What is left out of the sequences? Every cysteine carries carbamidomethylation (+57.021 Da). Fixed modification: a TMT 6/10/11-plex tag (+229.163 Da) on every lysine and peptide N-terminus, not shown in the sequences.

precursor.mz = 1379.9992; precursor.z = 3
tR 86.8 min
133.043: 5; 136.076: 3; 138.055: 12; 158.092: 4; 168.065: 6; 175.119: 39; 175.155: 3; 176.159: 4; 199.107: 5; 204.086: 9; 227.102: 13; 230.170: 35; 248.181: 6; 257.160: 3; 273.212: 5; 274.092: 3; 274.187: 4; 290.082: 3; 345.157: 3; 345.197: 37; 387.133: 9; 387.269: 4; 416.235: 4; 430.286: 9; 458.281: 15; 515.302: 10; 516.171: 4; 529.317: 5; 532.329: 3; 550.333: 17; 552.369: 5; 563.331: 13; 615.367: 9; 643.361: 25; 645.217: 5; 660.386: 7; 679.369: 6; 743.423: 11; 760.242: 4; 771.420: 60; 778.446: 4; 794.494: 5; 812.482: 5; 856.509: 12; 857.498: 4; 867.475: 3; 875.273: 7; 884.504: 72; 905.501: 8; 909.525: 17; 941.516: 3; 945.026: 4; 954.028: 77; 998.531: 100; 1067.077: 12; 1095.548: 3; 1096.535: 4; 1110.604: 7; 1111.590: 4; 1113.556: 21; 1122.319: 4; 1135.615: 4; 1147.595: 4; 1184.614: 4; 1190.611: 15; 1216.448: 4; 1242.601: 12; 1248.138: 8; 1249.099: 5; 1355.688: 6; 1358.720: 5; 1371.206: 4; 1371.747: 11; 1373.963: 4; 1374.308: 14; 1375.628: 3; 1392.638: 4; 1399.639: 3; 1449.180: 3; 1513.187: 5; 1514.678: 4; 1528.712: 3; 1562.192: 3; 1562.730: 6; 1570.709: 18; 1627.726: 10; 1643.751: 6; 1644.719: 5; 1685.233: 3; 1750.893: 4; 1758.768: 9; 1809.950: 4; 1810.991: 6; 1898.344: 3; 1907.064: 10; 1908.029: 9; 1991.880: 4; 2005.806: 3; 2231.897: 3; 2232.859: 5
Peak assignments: 175.119 (y1), 274.187 (y2), 387.269 (y3), 550.333 (y4), 679.369 (y5), 778.446 (y6), 941.516 (y7), 998.531 (y8), 1113.556 (y9), 1242.601 (y10), 1355.688 (y11), 905.501 (y13++), 1907.064 (y14), 954.028 (y14++), 1067.077 (y16++), 1190.611 (y18++), 1514.678 (y23++), 1627.726 (y25++), 345.197 (b1), 458.281 (b2), 515.302 (b3), 643.361 (b4), 771.420 (b5), 884.504 (b6), 1110.604 (b8), 1528.712 (b11), 1643.751 (b12), 1758.768 (b13), 2005.806 (b15), 2231.897 (b17), 1570.709 (b23++), 158.092 (y1-NH3), 257.160 (y2-NH3), 1095.548 (y9-H2O), 1096.535 (y9-NH3), 945.026 (y14-H2O++), 867.475 (b6-NH3), 1562.192 (b23-NH3++), 430.286 (a2), 615.367 (a4), 743.423 (a5), 856.509 (a6), 1374.308 (parent-NH3+++), 199.107 (int(PE-CO)), 227.102 (int(PE)), 290.082 (int(EC)), 387.133 (int(PEC)), 552.369 (int(PPK)), 645.217 (int(PECEE)), 760.242 (int(PECEED)), 794.494 (int(PPKIE)), 909.525 (int(PPKIEN(deam))), 133.043 (Imm-C(cam)), 136.076 (Imm-Y), 230.170 (intact tag)
Potential peptides: {"DIGQQLPECEEDDSCPEPPKIEN(deam)GYVEYLVR": 0.99}
Molecular formula: C173[13C]8H279N41[15N]2O63S2
Calculated monoisotopic mass: 4136.9600 Da
Error: +3.8 ppm
Intensity explained: 78%
Backbone bonds with an ion: 24 of 30
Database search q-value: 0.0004
Protein's organism: Bos taurus
Stretches of unproven order: P7-E8, C9-E11, S14-C15, P16-E17, P19-K20

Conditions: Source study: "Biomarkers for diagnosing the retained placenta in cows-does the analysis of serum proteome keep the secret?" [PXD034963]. The sample under study is from Bos taurus. Sample details: material: serum; time: 12-24 h after calving; mixed groups: retained placenta and physiologic puerperium samples plus pooled internal standard. The proteins underwent trypsin digestion. Instrument: Q Exactive.